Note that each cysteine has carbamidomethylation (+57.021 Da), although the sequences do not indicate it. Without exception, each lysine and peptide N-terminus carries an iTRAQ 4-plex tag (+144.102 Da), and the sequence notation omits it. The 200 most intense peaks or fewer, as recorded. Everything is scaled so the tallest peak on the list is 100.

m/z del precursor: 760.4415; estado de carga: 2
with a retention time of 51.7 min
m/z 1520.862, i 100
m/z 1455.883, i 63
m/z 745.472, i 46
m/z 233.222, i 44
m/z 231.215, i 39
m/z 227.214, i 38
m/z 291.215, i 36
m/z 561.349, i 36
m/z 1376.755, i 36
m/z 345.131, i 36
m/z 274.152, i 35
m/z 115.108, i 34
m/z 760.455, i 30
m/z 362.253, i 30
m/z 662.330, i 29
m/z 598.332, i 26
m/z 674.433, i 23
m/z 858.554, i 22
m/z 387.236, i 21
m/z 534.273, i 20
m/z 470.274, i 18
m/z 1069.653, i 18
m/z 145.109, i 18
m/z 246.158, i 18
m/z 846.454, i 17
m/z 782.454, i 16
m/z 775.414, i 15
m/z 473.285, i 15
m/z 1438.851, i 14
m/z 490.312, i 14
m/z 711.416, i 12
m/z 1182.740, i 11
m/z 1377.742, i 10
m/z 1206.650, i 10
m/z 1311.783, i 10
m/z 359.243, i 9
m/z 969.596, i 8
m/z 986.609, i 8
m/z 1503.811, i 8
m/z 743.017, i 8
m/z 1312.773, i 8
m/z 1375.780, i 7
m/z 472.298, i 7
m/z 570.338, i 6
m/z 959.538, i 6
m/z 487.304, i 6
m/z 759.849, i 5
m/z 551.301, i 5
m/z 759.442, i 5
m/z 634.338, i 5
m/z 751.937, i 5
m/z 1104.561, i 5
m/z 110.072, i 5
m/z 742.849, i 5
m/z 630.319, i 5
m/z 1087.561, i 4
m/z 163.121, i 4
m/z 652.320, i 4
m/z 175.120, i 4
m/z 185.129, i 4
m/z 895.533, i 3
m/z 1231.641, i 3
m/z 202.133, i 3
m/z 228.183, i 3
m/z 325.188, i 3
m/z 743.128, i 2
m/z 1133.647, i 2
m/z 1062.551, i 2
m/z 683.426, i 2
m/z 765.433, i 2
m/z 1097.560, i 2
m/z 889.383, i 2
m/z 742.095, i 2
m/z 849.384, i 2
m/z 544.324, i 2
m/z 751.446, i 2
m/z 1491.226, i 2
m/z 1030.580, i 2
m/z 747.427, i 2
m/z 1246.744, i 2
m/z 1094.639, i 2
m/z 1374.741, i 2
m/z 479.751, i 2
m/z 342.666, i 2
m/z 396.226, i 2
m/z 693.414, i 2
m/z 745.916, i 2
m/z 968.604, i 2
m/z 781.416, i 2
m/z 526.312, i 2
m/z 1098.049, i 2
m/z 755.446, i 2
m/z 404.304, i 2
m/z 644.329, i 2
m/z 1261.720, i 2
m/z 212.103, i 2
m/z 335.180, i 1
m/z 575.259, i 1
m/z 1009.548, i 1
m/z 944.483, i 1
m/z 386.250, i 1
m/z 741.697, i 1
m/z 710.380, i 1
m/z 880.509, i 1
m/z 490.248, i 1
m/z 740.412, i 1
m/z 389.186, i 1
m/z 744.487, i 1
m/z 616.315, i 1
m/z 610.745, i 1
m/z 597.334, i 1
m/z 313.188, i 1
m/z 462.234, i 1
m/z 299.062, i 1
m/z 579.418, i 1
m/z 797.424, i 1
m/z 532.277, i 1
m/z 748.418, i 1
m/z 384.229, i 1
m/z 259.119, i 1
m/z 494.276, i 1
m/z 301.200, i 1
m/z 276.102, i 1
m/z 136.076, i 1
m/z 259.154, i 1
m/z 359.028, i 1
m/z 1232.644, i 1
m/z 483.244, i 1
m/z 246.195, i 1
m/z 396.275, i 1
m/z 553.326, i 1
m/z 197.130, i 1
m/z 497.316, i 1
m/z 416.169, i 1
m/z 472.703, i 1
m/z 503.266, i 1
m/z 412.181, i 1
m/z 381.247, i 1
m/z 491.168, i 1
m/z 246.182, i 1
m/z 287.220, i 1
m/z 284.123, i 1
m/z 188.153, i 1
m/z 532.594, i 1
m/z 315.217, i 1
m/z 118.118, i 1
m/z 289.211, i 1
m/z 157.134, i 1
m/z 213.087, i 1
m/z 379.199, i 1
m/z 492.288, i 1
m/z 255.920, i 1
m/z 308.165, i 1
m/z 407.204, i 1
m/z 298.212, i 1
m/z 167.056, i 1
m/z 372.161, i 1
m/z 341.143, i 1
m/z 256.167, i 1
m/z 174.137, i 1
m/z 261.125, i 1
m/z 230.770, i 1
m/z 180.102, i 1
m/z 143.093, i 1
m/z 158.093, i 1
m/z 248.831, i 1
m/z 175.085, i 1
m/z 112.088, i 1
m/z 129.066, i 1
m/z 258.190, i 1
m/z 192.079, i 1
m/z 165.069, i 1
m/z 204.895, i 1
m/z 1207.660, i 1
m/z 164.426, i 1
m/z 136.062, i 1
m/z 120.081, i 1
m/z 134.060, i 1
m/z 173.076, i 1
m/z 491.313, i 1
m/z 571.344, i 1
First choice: EIM(ox)QIALAQAK
Assignment confidence: 99%
Close rivals: none found
Calculated monoisotopic mass: 1518.8683 Da
Precursor error: +0.1 ppm
Intensity explained: 47%
Bond coverage: 10 of 10
Protein match: Polyribonucleotide nucleotidyltransferase (pnp, Q5F9Q7)
Position in protein: 518-528
Organism: Neisseria gonorrhoeae
Residues whose order the peaks leave open: none
Fragment assignments: 115.108 tag reporter, 145.109 tag ion, 246.158 a1, 256.167 internal-ALA, 274.152 b1, 291.215 y1, 298.212 internal-IAL, 313.188 internal-QIA, 359.243 a2, 362.253 y2, 387.236 b2, 389.186 internal-IM(ox)Q, 470.274 b3-CH4SO, 472.298 y3-H2O, 473.285 y3-NH3, 490.312 y3, 491.313 y3 isotope, 534.273 b3, 544.324 y4-NH3, 561.349 y4, 598.332 b4-CH4SO, 634.338 a4, 662.330 b4, 674.433 y5, 711.416 b5-CH4SO, 745.472 y6, 775.414 b5, 782.454 b6-CH4SO, 846.454 b6, 858.554 y7, 895.533 b7-CH4SO, 959.538 b7, 969.596 y8-NH3, 986.609 y8, 1030.580 b8, 1069.653 y9-CH4SO, 1094.639 b9-CH4SO, 1133.647 y9, 1182.740 y10-CH4SO, 1246.744 y10

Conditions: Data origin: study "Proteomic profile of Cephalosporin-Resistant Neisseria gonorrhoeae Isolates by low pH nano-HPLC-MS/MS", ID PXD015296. The sample comes from Neisseria gonorrhoeae. Cells grown 20 h on GC agar, lysed in urea/SDS with sonication, reduced, alkylated, acetone-precipitated, trypsin-digested, iTRAQ 4plex labelled and pooled; high-pH RP fractionation into 12 fractions; nano-LC C18 on Q Exactive. Protein digestion was performed with trypsin. Instrument: Q Exactive.